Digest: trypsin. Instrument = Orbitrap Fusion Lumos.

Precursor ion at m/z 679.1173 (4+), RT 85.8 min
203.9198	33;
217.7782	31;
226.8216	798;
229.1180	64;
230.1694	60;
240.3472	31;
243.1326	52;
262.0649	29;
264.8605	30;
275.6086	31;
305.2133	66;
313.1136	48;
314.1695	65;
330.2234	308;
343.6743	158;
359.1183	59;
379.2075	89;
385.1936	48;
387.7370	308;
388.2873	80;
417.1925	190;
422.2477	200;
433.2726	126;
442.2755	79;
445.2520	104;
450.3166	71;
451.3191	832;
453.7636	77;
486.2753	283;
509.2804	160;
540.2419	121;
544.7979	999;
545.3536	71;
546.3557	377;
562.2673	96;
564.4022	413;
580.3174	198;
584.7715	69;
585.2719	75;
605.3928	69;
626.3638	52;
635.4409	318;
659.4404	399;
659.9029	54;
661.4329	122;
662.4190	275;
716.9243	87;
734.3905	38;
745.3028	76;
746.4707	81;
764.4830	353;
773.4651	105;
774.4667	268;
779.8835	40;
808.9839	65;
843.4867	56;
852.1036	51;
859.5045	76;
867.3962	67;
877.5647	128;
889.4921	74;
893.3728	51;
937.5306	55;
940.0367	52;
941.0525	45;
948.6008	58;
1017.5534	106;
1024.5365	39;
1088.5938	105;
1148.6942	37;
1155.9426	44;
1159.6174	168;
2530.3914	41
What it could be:
* [+304.2071]-HEDM[+15.9949]YTAINELINK[+304.2071]LER [0.90]
PTMs: a TMTpro tag on the N-terminus, oxidation on M4 and a TMTpro tag on K14; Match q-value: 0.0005; Neutral mass: 2712.440 Da; Order not shown by the fragments: E2-D3, E10-R17
Annotation: b4^2 = 417.1925 | b3^2 = 343.6743 | b6-18^2 = 540.2419 | y10^2 = 773.4651 | y9^2 = 716.9243 | b1 = 442.2755 | y12^2 = 859.5045 | b7^2 13C = 585.2719 | b7^2 = 584.7715 | intact tag = 305.2133 | y11^2 = 808.9839 | y8^2 = 659.9029